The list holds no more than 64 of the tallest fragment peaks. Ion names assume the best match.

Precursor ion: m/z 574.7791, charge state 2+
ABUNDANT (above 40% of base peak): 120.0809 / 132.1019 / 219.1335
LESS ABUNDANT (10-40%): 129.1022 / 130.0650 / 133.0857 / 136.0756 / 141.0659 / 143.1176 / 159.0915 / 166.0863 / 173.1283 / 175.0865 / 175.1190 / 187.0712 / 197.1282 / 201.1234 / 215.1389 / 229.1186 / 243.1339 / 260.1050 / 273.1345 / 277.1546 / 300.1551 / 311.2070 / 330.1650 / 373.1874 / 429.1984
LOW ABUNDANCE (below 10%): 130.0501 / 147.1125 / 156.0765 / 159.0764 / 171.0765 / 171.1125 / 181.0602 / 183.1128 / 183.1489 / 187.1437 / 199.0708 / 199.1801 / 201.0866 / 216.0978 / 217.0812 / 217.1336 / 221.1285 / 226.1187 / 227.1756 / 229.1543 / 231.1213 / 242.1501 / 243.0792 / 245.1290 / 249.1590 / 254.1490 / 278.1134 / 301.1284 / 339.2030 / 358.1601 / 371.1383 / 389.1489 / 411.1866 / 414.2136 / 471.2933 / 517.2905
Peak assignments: 132.1019 [y1] | 159.0764 [a2] | 187.0712 [b2] | 201.1234 [y2-H2O] | 219.1335 [y2] | 300.1551 [b3] | 330.1650 [y3-H2O] | 358.1601 [internal-DLE] | 371.1383 [internal-EMQ-H2O] | 373.1874 [internal-MQI] | 389.1489 [internal-EMQ] | 411.1866 [b4-H2O] | 429.1984 [b4]
Proposed peptide: ADLEMQIESL
Est. probability: 99%
Modifications: none
Theoretical neutral mass: 1147.5431 Da
Precursor mass error: +0.5 ppm
Share of listed intensity explained: 26%
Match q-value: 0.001
Observed mass: 1147.544 Da
Peptide ends: one end was not made by the enzyme

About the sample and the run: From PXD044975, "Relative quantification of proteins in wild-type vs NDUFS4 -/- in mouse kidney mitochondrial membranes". The origin of the sample is Mus musculus. The sample: material: kidney mitochondrial membranes; genotype: Ndufs4 knockout (-/-); health: Leigh syndrome model; time: age 4-5 weeks. The protease here was trypsin. Run on Q Exactive HF, fragmented with HCD.